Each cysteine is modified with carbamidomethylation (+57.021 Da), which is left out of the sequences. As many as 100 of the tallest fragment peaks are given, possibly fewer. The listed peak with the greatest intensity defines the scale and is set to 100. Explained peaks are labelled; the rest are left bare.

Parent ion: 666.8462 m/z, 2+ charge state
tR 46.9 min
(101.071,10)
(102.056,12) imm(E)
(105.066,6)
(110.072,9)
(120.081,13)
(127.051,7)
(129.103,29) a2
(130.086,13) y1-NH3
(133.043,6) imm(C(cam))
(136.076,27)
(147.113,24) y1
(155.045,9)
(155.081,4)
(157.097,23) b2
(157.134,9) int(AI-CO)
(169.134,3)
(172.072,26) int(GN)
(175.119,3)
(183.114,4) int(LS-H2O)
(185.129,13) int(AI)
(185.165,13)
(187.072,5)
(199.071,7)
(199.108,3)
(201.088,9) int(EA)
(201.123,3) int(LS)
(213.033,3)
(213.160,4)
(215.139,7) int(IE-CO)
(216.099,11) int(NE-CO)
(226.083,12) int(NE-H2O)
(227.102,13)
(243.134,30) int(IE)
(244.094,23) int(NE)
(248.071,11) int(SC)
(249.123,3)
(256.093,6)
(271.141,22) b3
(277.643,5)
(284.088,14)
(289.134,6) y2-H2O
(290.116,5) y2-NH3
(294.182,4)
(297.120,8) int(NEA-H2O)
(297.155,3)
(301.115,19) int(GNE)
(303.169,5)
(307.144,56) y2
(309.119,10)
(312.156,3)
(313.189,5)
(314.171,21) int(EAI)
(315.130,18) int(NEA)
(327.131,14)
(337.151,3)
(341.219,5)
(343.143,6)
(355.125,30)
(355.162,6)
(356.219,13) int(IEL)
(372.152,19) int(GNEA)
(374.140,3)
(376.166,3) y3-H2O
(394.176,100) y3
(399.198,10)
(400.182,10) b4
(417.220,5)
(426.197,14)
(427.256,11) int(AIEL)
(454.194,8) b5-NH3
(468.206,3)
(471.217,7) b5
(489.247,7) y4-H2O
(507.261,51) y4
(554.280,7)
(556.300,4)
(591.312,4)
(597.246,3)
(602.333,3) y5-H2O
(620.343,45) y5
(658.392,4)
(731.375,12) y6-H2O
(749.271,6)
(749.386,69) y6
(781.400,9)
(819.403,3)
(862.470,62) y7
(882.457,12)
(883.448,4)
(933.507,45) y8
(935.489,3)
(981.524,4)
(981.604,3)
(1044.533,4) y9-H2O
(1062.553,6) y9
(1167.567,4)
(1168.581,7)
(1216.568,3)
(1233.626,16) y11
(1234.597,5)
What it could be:
* VGNEAIELLSCK	0.99
PTMs: only the fixed ones
Matched intensity: 71%
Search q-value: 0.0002
Observed mass: 1331.678 Da

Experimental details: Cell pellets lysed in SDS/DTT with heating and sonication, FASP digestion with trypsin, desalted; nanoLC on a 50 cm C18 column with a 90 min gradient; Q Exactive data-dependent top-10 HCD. Sample conditions: organism: Treponema pedis; material: cell pellet. The digesting enzyme was trypsin. The mass spectrometer was Q Exactive.